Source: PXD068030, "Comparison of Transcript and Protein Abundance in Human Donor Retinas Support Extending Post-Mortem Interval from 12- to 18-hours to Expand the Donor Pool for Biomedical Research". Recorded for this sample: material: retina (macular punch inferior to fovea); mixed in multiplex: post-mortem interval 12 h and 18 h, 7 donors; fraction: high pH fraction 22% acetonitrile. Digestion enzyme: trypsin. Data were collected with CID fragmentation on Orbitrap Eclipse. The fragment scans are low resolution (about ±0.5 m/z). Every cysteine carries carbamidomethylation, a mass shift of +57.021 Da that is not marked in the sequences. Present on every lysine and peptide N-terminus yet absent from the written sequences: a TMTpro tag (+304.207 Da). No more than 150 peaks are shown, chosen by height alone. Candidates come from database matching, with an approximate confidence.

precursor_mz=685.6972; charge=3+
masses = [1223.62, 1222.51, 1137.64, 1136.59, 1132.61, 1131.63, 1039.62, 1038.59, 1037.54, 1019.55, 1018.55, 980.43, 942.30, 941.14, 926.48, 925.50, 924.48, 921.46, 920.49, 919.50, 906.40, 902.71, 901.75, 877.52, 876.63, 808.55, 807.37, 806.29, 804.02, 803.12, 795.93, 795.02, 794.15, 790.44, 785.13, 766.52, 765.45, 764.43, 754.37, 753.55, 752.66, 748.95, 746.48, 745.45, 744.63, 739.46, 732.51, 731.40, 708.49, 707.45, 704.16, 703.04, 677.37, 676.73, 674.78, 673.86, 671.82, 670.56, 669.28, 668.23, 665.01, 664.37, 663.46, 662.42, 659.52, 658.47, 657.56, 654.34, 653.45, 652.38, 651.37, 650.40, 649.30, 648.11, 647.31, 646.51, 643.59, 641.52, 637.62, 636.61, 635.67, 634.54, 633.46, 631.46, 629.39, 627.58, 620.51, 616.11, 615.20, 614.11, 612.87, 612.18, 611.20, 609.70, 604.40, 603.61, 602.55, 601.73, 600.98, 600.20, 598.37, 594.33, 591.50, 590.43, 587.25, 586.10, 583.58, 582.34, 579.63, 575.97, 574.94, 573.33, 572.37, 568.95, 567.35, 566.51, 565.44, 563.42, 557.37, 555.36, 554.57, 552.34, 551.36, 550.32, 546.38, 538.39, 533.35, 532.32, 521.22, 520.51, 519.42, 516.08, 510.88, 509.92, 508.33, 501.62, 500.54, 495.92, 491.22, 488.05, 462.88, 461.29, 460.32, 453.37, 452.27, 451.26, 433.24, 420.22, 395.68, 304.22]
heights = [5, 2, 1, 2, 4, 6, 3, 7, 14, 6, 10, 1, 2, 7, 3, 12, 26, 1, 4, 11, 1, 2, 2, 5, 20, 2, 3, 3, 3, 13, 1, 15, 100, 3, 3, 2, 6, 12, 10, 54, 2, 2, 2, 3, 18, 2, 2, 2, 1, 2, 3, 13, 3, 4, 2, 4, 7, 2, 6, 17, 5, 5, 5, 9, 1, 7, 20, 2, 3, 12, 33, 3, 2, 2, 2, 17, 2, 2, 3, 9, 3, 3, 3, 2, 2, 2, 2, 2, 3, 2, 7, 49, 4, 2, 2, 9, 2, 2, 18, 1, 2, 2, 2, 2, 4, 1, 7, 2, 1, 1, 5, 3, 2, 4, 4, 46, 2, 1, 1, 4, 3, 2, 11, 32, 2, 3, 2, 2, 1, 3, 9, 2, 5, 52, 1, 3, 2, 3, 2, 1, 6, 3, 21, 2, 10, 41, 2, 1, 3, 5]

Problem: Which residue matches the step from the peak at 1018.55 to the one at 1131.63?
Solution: The difference is 113.08, which corresponds to leucine or isoleucine (L/I), residue mass 113.08.

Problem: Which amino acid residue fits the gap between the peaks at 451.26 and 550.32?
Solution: The match is valine (V): gap 99.06, residue mass 99.07.

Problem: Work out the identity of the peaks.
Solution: 304.22 [y_2]; 451.26 [y_3]; 550.32 [y_4]; 651.37 [y_5]; 764.43 [y_6]; 924.48 [y_7]; 1037.54 [y_8]; 519.42 [y_8^2]; 533.35 [b_2]; 662.42 [b_3]; 790.44 [b_4]; 919.50 [b_5]; 460.32 [b_5^2]; 1018.55 [b_6]; 509.92 [b_6^2]; 1131.63 [b_7]; 566.51 [b_7^2]; 646.51 [b_8^2]; 703.04 [b_9^2]; 753.55 [b_10^2]; 803.12 [b_11^2]; 876.63 [b_12^2]; 532.32 [y_4-H2O]; 744.63 [b_10-H2O^2]; 794.15 [b_11-H2O^2]; 452.27 [y_3 iso1]; 551.36 [y_4 iso1]; 652.38 [y_5 iso1]; 663.46 [b_3 iso1]; 765.45 [y_6 iso1]; 920.49 [b_5 iso1]; 925.50 [y_7 iso1]; 1038.59 [y_8 iso1]; 1132.61 [b_7 iso1]

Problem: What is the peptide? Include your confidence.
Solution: DLEQEVLCITVFER
Confidence: very high, 99%